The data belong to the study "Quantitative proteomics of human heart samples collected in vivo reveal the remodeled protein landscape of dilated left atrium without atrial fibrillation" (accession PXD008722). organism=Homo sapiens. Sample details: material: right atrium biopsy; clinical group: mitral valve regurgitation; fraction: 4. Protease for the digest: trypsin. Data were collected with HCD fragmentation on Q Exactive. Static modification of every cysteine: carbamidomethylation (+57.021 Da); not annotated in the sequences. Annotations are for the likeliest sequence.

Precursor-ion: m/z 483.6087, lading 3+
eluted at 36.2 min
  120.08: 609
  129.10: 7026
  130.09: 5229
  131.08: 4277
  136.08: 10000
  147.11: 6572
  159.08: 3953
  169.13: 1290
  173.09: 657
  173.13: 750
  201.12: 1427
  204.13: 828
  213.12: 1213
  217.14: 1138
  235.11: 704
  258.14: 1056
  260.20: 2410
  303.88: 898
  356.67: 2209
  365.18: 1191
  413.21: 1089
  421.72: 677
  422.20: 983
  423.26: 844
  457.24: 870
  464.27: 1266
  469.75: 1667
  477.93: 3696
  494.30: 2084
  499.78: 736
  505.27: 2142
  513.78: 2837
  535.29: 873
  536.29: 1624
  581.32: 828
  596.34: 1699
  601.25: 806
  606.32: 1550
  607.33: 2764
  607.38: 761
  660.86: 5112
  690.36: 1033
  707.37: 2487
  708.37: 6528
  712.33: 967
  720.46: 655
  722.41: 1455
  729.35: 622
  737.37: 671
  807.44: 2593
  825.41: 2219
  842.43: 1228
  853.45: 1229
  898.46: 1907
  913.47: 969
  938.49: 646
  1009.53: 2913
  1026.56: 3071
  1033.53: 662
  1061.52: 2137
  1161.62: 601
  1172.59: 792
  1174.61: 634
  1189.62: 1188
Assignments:
  147.11 y1
  260.20 y2
  423.26 y3
  494.30 y4
  607.38 y5
  720.46 y6
  596.34 y10 2+
  660.86 y11 2+
  258.14 b2
  729.35 b6
  365.18 b6 2+
  842.43 b7
  421.72 b7 2+
  1026.56 b9
  513.78 b9 2+
  1189.62 b10
  129.10 y1-H2O
  130.09 y1-NH3
  712.33 b6-NH3
  356.67 b6-NH3 2+
  825.41 b7-NH3
  413.21 b7-NH3 2+
  938.49 b8-NH3
  469.75 b8-NH3 2+
  1009.53 b9-NH3
  505.27 b9-NH3 2+
  1172.59 b10-NH3
  1161.62 a10
  477.93 precursor-NH3 3+
  235.11 int(AY)
  136.08 Y immonium
Sequence: KEERADLIAYLK [0.99]
PTMs: none
Bonds covered: 8 of 11
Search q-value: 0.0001
Observed mass: 1447.804 Da